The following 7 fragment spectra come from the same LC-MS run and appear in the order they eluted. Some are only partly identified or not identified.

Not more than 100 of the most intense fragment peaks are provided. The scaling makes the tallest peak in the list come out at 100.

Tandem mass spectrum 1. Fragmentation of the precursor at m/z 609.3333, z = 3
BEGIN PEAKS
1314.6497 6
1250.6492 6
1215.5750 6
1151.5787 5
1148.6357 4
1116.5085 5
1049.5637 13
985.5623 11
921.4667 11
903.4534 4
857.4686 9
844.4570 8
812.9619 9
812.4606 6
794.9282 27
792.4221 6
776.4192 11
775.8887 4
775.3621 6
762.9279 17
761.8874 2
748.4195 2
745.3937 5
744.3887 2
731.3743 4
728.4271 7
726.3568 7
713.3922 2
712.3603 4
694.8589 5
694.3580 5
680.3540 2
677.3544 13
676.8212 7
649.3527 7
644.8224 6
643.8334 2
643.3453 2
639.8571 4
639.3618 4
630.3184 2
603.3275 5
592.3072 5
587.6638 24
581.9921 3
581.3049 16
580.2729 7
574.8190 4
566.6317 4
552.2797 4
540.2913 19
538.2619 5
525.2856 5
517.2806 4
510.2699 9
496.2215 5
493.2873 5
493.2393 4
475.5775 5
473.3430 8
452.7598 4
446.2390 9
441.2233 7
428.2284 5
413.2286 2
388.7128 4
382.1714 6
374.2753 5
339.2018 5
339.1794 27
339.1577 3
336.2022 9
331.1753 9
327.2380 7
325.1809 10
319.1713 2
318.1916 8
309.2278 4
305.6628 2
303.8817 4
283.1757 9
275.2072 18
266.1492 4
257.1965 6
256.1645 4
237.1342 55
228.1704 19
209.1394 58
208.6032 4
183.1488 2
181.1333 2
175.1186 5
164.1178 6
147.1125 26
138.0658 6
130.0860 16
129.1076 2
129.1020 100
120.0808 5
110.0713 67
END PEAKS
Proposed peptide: HVVFGHVKEGM(+15.99)DVVKK as its M+1 isotope
Conf.: almost certain, 99%
Formula: C82H133N23O22S
Identified fragments:
147.11 y1+
275.21 y2+
374.28 y3+
473.34 y4+
792.42 y7+
921.47 y8+
1049.56 y9+
525.29 y9++
1148.64 y10+
574.82 y10++
643.35 y11++
745.39 y13++
794.93 y14++
844.46 y15++
237.13 b2+
336.20 b3+
540.29 b5+
677.35 b6+
339.18 b6++
776.42 b7+
388.71 b7++
452.76 b8++
517.28 b9++
676.82 b12++
726.36 b13++
775.89 b14++
129.10 y1-H2O+
130.09 y1-NH3+
257.20 y2-H2O+
728.43 y7-CH4SO+
857.47 y8-CH4SO+
903.45 y8-H2O+
985.56 y9-CH4SO+
493.29 y9-CH4SO++
713.39 y13-CH4SO++
762.93 y14-CH4SO++
812.46 y15-CH4SO++
318.19 b3-H2O+
209.14 a2+
649.35 a6+
748.42 a7+
587.66 prec-CH4SO+++
228.17 int. VK
327.24 int. VVK
441.22 int. VFGH
110.07 immonium H
120.08 immonium F
812.96 y15-CH4SO++ M+1

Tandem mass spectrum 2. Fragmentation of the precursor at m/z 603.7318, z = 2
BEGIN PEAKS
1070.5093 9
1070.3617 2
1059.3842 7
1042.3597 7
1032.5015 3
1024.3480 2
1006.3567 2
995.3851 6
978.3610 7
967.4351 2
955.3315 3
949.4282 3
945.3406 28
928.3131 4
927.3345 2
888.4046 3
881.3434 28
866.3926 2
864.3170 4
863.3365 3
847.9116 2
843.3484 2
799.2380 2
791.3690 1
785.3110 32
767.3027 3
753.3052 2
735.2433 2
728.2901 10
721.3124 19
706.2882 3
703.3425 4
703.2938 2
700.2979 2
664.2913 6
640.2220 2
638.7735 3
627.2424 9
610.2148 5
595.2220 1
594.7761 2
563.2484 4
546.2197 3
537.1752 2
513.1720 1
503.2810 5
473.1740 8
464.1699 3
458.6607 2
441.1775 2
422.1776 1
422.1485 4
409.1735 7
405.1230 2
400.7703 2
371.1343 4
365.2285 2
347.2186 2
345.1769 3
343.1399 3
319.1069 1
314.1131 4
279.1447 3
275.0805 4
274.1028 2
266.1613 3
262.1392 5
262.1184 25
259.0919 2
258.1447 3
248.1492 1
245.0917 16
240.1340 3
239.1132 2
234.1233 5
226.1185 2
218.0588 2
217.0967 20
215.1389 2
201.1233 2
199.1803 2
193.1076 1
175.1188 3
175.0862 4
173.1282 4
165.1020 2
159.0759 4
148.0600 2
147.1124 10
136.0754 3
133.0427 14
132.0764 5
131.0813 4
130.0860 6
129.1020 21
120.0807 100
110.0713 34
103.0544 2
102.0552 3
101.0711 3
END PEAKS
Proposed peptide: FNC(+57.02)GTW(+31.99)M(+15.99)DK
Conf.: highly likely, 90%
Formula: C50H71N13O18S2
Identified fragments:
147.11 y1+
262.14 y2+
409.17 y3+
627.24 y4+
728.29 y5+
785.31 y6+
473.17 y7++
1059.38 y8+
262.12 b2+
422.15 b3+
129.10 y1-H2O+
130.09 y1-NH3+
345.18 y3-CH4SO+
563.25 y4-CH4SO+
610.21 y4-NH3+
664.29 y5-CH4SO+
721.31 y6-CH4SO+
767.30 y6-H2O+
881.34 y7-CH4SO+
927.33 y7-H2O+
441.18 y7-CH4SO++
464.17 y7-H2O++
995.39 y8-CH4SO+
245.09 b2-NH3+
405.12 b3-NH3+
234.12 a2+
595.22 prec-NH3++
131.08 int. GT-CO
159.08 int. GT
218.06 int. C(+57.02)G
275.08 int. NC(+57.02)
319.11 int. C(+57.02)GT
537.18 int. C(+57.02)GTW(+31.99)
120.08 immonium F
133.04 immonium C(cam)

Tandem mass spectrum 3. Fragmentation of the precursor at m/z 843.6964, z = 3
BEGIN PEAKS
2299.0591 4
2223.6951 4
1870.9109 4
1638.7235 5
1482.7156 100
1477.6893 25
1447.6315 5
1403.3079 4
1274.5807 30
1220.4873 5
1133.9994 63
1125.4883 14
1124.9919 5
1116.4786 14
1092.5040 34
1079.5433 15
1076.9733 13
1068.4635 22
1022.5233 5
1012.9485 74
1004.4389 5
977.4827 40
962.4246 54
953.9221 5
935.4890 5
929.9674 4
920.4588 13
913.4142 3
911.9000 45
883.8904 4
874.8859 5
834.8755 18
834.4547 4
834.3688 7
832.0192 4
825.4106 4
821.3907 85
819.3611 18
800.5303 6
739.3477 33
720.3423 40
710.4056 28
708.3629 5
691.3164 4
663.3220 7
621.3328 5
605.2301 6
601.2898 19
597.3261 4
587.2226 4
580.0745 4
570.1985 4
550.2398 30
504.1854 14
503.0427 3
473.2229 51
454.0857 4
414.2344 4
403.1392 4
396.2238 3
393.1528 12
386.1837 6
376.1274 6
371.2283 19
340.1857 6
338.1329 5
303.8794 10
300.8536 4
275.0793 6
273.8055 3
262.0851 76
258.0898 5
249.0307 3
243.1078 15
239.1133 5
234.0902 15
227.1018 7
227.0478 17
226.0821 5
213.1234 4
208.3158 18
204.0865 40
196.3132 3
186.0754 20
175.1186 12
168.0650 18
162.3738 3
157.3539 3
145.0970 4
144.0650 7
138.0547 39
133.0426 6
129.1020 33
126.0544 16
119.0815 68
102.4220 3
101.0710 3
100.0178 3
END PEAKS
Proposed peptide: TC(+57.02)NQTTGQC(+57.02)PC(+57.02)KDGVTGITC(+57.02)NR as its M+1 isotope
Conf.: about even, 50%
Other possibilities: TC(+57.02)NQTTGQC(+57.02)PC(+57.02)KDGVTGLTC(+57.02)NR as its M+1 isotope, about even, 50%
The sequence fits with Ile and with Leu.
Identified fragments (first sequence):
175.12 y1+
550.24 y4+
663.32 y5+
720.34 y6+
821.39 y7+
920.46 y8+
977.48 y9+
1092.50 y10+
1477.69 y13+
739.35 y13++
819.36 y14++
911.90 y16++
962.42 y17++
1012.95 y18++
1076.97 y19++
1134.00 y20++
262.09 b2+
376.13 b3+
504.19 b4+
605.23 b5+
1004.44 y18-NH3++
1068.46 y19-NH3++
1124.99 y20-H2O++
1125.49 y20-NH3++
587.22 b5-H2O+
234.09 a2+
243.11 int. NQ
258.09 int. C(+57.02)P
275.08 int. C(+57.02)N
371.23 int. VTGI
386.18 int. PC(+57.02)K
403.14 int. C(+57.02)NQ
101.07 immonium Q
133.04 immonium C(cam)

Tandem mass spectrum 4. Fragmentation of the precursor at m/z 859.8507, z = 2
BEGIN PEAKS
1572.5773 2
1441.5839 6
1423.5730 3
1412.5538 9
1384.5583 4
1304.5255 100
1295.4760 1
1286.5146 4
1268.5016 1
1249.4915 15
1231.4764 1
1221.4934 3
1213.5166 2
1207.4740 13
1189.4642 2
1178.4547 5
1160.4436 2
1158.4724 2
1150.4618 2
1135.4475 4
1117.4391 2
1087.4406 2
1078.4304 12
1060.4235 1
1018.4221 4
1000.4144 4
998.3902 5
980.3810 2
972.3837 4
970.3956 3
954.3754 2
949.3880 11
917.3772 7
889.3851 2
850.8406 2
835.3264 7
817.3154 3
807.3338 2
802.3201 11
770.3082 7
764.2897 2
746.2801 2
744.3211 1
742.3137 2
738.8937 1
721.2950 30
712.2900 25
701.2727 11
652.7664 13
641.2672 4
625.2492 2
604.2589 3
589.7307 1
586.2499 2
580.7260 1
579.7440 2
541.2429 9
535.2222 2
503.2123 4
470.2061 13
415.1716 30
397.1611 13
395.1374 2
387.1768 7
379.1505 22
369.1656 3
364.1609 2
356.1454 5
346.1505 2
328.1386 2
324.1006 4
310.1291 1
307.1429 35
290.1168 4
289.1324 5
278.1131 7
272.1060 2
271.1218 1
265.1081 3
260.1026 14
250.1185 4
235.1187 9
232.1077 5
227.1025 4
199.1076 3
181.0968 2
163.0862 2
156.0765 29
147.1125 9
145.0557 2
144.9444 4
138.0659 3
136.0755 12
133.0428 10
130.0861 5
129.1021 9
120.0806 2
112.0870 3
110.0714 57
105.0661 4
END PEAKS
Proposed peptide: SW(+3.99)HPEEFTC(+57.02)AYC(+57.02)K
Conf.: highly likely, 90%
Formula: C75H103N19O24S2
Identified fragments:
147.11 y1+
307.14 y2+
470.21 y3+
541.24 y4+
701.27 y5+
802.32 y6+
949.39 y7+
1078.43 y8+
1207.47 y9+
1304.53 y10+
652.77 y10++
1441.58 y11+
721.30 y11++
278.11 b2+
415.17 b3+
641.27 b5+
770.31 b6+
917.38 b7+
1018.42 b8+
1178.45 b9+
589.73 b9++
1249.49 b10+
625.25 b10++
1412.55 b11+
1572.58 b12+
129.10 y1-H2O+
130.09 y1-NH3+
289.13 y2-H2O+
290.12 y2-NH3+
1060.42 y8-H2O+
1189.46 y9-H2O+
1286.51 y10-H2O+
1423.57 y11-H2O+
712.29 y11-H2O++
807.33 y12-H2O++
260.10 b2-H2O+
397.16 b3-H2O+
1000.41 b8-H2O+
1160.44 b9-H2O+
580.73 b9-H2O++
1231.48 b10-H2O+
250.12 a2+
387.18 a3+
742.31 a6+
889.39 a7+
1150.46 a9+
1221.49 a10+
1384.56 a11+
850.84 prec-H2O++
199.11 int. PE-CO
227.10 int. PE
235.12 int. HP
324.10 int. YC(+57.02)
328.14 int. W(+3.99)H
346.15 int. HPE-H2O
356.15 int. PEE
364.16 int. HPE
395.14 int. C(+57.02)AY
503.21 int. PEEF
604.26 int. PEEFT
764.29 int. PEEFTC(+57.02)
110.07 immonium H
120.08 immonium F
133.04 immonium C(cam)
136.08 immonium Y

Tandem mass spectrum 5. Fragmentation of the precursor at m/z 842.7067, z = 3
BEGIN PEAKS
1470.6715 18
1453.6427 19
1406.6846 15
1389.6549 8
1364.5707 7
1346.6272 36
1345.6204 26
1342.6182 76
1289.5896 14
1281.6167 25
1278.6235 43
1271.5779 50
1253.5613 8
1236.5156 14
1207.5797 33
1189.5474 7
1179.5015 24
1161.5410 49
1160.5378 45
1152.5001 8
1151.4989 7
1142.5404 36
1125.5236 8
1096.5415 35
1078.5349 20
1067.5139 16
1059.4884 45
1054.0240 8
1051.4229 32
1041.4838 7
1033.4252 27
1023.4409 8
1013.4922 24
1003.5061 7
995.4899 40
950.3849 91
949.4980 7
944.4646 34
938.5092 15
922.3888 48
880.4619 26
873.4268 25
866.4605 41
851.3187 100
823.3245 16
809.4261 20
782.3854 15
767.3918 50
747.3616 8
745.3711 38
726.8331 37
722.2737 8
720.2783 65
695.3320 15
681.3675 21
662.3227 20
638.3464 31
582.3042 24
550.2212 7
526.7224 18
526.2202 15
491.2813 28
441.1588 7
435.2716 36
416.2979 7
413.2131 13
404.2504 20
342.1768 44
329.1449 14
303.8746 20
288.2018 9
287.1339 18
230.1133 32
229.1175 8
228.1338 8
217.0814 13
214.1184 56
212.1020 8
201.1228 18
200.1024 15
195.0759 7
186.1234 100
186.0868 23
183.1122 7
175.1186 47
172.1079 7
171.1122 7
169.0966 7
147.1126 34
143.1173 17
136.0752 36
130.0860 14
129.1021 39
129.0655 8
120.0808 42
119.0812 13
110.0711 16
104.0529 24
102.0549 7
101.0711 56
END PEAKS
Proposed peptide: MRDMGEMVTQGQTDAQYM(+15.99)FLR as its M+2 isotope
Conf.: almost certain, 99%
Formula: C104H166N30O35S4
Identified fragments:
175.12 y1+
288.20 y2+
435.27 y3+
582.30 y4+
745.37 y5+
873.43 y6+
944.46 y7+
1059.49 y8+
1160.54 y9+
1345.62 y11+
720.28 b6+
851.32 b7+
950.38 b8+
526.22 b9++
1179.50 b10+
1236.52 b11+
1364.57 b12+
681.37 y5-CH4SO+
809.43 y6-CH4SO+
880.46 y7-CH4SO+
995.49 y8-CH4SO+
1041.48 y8-H2O+
1096.54 y9-CH4SO+
1271.58 y10-NH3+
1281.62 y11-CH4SO+
1033.43 b9-H2O+
823.32 a7+
922.39 a8+
1151.50 a10+
287.13 int. TQG
101.07 immonium Q
102.05 immonium E
104.05 immonium M
120.08 immonium F
136.08 immonium Y
526.72 b9++ M+1
1152.50 a10+ M+1
1161.54 y9+ M+1
1346.63 y11+ M+1

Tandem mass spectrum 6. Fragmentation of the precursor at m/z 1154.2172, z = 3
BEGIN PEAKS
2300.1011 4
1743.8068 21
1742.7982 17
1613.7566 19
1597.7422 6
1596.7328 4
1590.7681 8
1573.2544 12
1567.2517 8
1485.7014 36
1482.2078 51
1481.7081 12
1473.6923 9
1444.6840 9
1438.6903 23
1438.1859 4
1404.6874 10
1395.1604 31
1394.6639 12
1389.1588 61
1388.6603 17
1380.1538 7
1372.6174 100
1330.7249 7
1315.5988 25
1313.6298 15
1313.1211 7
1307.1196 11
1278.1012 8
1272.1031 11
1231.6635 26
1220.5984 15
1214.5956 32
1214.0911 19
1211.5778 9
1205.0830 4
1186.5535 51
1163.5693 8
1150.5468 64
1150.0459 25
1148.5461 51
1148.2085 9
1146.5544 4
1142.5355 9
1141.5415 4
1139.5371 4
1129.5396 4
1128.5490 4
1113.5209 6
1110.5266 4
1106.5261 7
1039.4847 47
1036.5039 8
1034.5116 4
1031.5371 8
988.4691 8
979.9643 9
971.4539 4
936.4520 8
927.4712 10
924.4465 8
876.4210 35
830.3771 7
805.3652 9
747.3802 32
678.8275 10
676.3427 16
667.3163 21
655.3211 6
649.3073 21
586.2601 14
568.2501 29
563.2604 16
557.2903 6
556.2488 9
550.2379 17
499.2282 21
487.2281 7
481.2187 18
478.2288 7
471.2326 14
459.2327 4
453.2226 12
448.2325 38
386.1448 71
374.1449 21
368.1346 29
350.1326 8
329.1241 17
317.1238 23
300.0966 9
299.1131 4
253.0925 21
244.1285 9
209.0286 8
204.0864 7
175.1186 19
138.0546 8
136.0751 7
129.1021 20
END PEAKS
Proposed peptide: (+27.99)-NWGLSVYADKPETTKEQLGEFYEALDC(+57.02)LR
Conf.: highly likely, 85%
Formula: C154H230N38O51S
Identified fragments:
175.12 y1+
448.23 y3+
563.26 y4+
676.34 y5+
747.38 y6+
876.42 y7+
1039.48 y8+
1186.55 y9+
1315.60 y10+
1372.62 y11+
1485.70 y12+
1613.76 y13+
1742.80 y14+
1150.05 y19++
1214.09 y20++
1307.12 y22++
1438.19 y24++
1481.71 y25++
329.12 b2+
386.14 b3+
499.23 b4+
586.26 b5+
924.45 b16++
988.47 b17++
1211.58 b21++
1596.73 y13-NH3+
1141.54 y19-NH3++
1205.08 y20-H2O++
1380.15 y23-NH3++
368.13 b3-H2O+
481.22 b4-H2O+
568.25 b5-H2O+
667.32 b6-H2O+
830.38 b7-H2O+
979.96 b17-NH3++
1036.50 b18-NH3++
1129.54 b20-NH3++
471.23 a4+
1148.21 prec-H2O+++
1148.55 prec-NH3+++
244.13 int. DK
350.13 int. YAD
478.23 int. YADK
557.29 int. PETTK
136.08 immonium Y
1150.55 y19++ M+1
1214.60 y20++ M+1
1597.74 y13-NH3+ M+1
1743.81 y14+ M+1

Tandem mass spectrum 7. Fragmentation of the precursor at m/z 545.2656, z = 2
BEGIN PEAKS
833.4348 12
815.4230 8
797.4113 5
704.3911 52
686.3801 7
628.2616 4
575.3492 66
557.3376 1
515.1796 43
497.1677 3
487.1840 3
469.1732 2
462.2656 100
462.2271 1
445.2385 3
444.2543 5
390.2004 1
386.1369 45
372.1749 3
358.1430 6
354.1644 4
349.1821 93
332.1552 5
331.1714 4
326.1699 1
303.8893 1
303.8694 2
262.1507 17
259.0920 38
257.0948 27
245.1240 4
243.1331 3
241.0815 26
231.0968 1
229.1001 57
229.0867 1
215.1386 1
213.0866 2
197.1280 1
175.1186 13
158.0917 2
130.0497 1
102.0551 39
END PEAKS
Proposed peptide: C(+39.99)LEELLSSR
Conf.: more likely than not, 75%
Identified fragments:
175.12 y1+
262.15 y2+
349.18 y3+
462.27 y4+
575.35 y5+
704.39 y6+
833.43 y7+
257.09 b2+
386.14 b3+
515.18 b4+
628.26 b5+
158.09 y1-NH3+
245.12 y2-NH3+
331.17 y3-H2O+
332.16 y3-NH3+
444.25 y4-H2O+
445.24 y4-NH3+
557.34 y5-H2O+
686.38 y6-H2O+
815.42 y7-H2O+
497.17 b4-H2O+
229.10 a2+
358.14 a3+
487.18 a4+
215.14 int. LE-CO
231.10 int. EE-CO
241.08 int. EE-H2O
243.13 int. LE
259.09 int. EE
354.16 int. LEE-H2O
372.17 int. LEE
102.06 immonium E

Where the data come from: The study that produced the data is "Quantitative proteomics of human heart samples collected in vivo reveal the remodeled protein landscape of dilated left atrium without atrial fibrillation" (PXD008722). The sample was prepared from Homo sapiens. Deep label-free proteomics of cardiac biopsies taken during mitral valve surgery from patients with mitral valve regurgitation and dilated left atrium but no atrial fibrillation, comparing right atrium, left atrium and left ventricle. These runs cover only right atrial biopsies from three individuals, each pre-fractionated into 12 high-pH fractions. Experimental condition: material: right atrium biopsy; clinical group: mitral valve regurgitation; fraction: 2. The peptides come from proteins digested with trypsin. Instrument: Q Exactive; fragmentation: HCD.